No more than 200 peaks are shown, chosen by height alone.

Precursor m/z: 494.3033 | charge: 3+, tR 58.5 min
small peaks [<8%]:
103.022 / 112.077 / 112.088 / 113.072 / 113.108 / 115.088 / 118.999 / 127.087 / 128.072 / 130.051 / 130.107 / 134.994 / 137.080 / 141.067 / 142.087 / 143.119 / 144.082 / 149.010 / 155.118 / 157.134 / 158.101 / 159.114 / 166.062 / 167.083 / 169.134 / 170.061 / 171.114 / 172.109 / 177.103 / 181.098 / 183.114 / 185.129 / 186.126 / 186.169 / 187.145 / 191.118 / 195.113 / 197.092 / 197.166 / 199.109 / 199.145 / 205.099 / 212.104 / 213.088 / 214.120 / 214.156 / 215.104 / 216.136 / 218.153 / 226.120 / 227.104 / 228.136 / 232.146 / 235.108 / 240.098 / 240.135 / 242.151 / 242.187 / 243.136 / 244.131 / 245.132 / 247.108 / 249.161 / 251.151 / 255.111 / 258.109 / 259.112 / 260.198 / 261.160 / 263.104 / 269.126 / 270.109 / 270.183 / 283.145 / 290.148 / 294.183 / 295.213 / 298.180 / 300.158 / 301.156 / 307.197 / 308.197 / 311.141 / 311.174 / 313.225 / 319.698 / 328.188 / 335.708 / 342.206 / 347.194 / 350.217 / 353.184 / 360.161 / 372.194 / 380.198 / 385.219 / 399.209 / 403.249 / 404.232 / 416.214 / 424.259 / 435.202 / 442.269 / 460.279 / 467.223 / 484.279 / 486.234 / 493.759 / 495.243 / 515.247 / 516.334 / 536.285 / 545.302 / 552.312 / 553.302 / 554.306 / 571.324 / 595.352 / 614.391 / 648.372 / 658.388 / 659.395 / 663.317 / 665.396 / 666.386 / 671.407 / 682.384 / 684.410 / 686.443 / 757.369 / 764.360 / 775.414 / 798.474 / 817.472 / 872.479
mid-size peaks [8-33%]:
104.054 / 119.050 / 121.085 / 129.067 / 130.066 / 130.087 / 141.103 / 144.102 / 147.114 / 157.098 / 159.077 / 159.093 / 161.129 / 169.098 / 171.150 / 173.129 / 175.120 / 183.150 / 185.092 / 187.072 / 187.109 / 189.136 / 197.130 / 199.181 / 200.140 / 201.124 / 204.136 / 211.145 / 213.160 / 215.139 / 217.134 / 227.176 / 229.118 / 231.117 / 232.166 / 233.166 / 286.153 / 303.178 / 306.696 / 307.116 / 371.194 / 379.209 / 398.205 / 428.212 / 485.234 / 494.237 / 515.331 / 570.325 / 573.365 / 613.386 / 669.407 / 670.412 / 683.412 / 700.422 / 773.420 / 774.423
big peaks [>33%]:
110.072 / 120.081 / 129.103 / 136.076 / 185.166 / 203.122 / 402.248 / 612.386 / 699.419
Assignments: {"172.109": "y1-NH3", "183.114": "b2-NH3", "189.136": "y1", "200.140": "b2", "286.153": "y2-NH3", "295.213": "b3-H2O", "298.180": "y5-NH3++", "303.178": "y2", "306.696": "y5++", "307.197": "y5++ iso1", "313.225": "b3", "342.206": "b6++", "350.217": "y6++", "353.184": "internal-IEQ-H2O", "371.194": "internal-IEQ", "372.194": "internal-IEQ iso1", "385.219": "y3-NH3", "402.248": "y3", "403.249": "y3 iso1", "424.259": "b4-H2O", "442.269": "b4", "484.279": "internal-IEQL", "515.331": "y4", "516.334": "y4 iso1", "552.312": "b5-H2O", "553.302": "b5-NH3", "554.306": "b5-NH3 iso1", "570.325": "b5", "571.324": "b5 iso1", "595.352": "y5-NH3", "612.386": "y5", "613.386": "y5 iso1", "614.391": "y5 iso2", "665.396": "b6-H2O", "666.386": "b6-NH3", "682.384": "y6-NH3", "683.412": "b6", "684.410": "b6 iso1", "699.419": "y6", "700.422": "y6 iso1", "798.474": "y7"}
Interpretation: AKIEQLVSPIVNR[Methyl] - 0.90
Modified residues: methylation on R13
Error: +7.3 ppm
Bonds covered: 11 of 12
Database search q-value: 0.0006
Protein: Chaperone protein DnaK (hsp70, Q1Q6N6)
Residues: 279-291
Species: Kuenenia stuttgartiensis
Measured neutral mass: 1479.888 Da

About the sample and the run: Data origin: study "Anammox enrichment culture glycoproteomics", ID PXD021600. The study covers Candidatus Kuenenia stuttgartensis and Candidatus Brocadia sapporoensis. Sample conditions: material: enrichment culture biomass. Digestion protease: trypsin. MS2 spectra: HCD, acquired on Q Exactive.